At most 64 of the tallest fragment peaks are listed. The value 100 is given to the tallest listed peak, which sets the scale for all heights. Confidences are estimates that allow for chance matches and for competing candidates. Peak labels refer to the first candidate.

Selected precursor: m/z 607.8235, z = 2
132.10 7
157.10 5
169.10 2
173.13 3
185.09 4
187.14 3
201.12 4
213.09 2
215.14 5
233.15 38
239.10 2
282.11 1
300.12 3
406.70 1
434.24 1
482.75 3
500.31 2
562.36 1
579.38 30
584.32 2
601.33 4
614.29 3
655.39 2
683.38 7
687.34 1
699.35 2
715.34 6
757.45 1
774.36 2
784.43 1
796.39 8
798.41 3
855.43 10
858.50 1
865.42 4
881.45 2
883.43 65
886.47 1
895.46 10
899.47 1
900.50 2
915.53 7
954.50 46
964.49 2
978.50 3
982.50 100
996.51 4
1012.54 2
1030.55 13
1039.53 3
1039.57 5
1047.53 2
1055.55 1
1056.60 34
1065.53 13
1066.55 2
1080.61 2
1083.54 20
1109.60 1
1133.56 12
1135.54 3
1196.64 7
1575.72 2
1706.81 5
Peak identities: 132.10 = y1 +L, 233.15 = y2 +T, 500.31 = y5 +PAV, 757.45 = y7 +RT, 858.50 = y8 +T, 915.53 = y9 +G, 1030.55 = y10 +D, 185.09 = b2 +SP, 300.12 = b3 +D, 614.29 = b6 +GTR, 715.34 = b7 +T, 406.70 = b8 2+ +P, 883.43 = b9 +A, 982.50 = b10 +V, 1083.54 = b11 +T, 215.14 = y2-H2O, 1012.54 = y10-H2O, 1109.60 = y11-H2O, 282.11 = b3-H2O, 865.42 = b9-H2O, 964.49 = b10-H2O, 482.75 = b10-H2O 2+, 1065.53 = b11-H2O, 157.10 = a2, 687.34 = a7, 855.43 = a9, 954.50 = a10, 1055.55 = a11, 169.10 = int. PA, 173.13 = int. VT-CO, 201.12 = int. VT, 213.09 = int. PD
Proposed sequence: SPDGTRTPAVTL
ID confidence: 99%
Elemental formula: C51H87N15O19 | Precursor mass error: +1.8 ppm | Explained intensity: 69% | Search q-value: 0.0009 | Observed mass: 1213.632 Da | Residues whose order the peaks leave open: S1-P2

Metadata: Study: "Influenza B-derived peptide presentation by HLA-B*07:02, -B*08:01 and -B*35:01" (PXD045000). Sampled organism(s): Homo sapiens. Recorded for this sample: strain: C1R.B*07:02; material: B-lymphoblastoid cells; genotype: transfected with HLA-B*07:02; treatment: uninfected; extract: HLA class I peptides immunopurified with W6/32 antibody; fraction: pool 4. There was no protease digestion in this experiment. Which instrument? Q Exactive.